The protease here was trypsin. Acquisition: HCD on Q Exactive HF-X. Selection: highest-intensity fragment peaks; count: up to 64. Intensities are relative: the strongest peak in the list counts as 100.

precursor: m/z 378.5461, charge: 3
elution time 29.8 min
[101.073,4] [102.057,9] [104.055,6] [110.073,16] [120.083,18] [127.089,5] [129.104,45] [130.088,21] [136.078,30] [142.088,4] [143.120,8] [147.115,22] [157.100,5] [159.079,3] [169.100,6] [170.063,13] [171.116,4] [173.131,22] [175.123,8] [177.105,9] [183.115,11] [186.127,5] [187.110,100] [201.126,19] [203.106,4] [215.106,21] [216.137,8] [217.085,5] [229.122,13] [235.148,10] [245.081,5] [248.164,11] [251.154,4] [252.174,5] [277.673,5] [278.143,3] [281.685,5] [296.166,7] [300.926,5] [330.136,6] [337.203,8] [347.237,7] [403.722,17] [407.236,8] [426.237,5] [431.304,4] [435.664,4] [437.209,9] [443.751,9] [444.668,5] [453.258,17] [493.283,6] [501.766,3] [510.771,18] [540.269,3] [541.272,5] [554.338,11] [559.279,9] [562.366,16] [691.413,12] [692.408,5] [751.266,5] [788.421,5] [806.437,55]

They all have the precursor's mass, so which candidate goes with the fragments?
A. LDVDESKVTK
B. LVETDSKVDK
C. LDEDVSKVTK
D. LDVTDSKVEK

Option: A; peptide: LDVDESKVTK. Matching b and y ions: 9 for A, 2 for B, 7 for C and 6 for D.

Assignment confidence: very strong
Ions assigned: [(147.115, "y1"), (248.164, "y2"), (347.237, "y3"), (562.366, "y5"), (281.685, "y5(2+)"), (691.413, "y6"), (806.437, "y7"), (403.722, "y7(2+)"), (453.258, "y8(2+)"), (510.771, "y9(2+)"), (229.122, "b2"), (129.104, "y1-H2O"), (130.088, "y1-NH3"), (337.203, "y6-H2O(2+)"), (788.421, "y7-H2O"), (501.766, "y9-H2O(2+)"), (201.126, "a2"), (330.136, "int DVD"), (102.057, "immonium E")]